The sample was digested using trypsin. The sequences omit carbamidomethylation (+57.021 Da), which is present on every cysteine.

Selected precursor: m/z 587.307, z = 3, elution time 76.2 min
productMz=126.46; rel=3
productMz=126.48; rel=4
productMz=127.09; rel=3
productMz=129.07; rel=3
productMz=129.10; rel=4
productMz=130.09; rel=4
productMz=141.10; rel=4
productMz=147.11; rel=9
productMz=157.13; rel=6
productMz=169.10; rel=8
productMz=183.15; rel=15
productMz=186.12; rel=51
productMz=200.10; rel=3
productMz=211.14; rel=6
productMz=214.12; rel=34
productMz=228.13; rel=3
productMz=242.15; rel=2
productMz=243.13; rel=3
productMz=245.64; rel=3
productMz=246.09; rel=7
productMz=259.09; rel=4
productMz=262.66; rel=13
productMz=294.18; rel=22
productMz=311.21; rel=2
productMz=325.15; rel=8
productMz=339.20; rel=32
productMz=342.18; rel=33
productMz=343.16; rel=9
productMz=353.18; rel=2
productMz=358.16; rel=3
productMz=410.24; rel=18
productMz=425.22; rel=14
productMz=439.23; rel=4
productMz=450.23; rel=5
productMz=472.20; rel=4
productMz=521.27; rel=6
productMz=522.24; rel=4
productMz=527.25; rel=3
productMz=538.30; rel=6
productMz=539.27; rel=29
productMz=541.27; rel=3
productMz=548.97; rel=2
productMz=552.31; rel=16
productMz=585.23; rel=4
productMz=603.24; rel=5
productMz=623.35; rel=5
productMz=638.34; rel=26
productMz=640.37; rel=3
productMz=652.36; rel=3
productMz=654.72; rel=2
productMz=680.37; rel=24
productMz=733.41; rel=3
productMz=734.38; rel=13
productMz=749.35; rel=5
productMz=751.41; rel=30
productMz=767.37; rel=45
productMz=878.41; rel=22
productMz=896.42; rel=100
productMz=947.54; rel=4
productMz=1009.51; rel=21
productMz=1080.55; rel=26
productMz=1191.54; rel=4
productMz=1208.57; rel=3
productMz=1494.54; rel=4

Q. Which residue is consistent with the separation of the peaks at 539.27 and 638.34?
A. Peak-to-peak difference 99.07; matches valine (V), residue mass 99.07.

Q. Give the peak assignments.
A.
- y1, 147.11
- y2, 294.18
- y3, 425.22
- y4, 539.27
- y5, 638.34
- y6, 767.37
- y7, 896.42
- y8, 1009.51
- y9, 1080.55
- b2, 214.12
- b3, 342.18
- b4, 439.23
- b5, 552.31
- b6, 680.37
- b7, 751.41
- y1-H2O, 129.10
- y1-NH3, 130.09
- y4-NH3, 522.24
- y6-H2O, 749.35
- y7-H2O, 878.41
- b3-NH3, 325.15
- b7-H2O, 733.41
- b7-NH3, 734.38
- a2, 186.12
- internal PI-CO, 183.15
- internal QA, 200.10
- internal PI, 211.14
- internal VQ, 228.13
- internal IQ, 242.15
- internal IE, 243.13
- internal NM, 246.09
- internal EE, 259.09
- internal QPI, 339.20
- internal EVN, 343.16
- internal EEV, 358.16
- internal PIQA, 410.24
- internal EEVN, 472.20
- internal PIQAIE, 652.36

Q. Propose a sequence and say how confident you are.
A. NVQPIQAIEEVNMFK, almost certain, 99%

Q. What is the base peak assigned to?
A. What appears at m/z 896.42 is y7, namely the last 7 residues (EEVNMFK), charge 1+.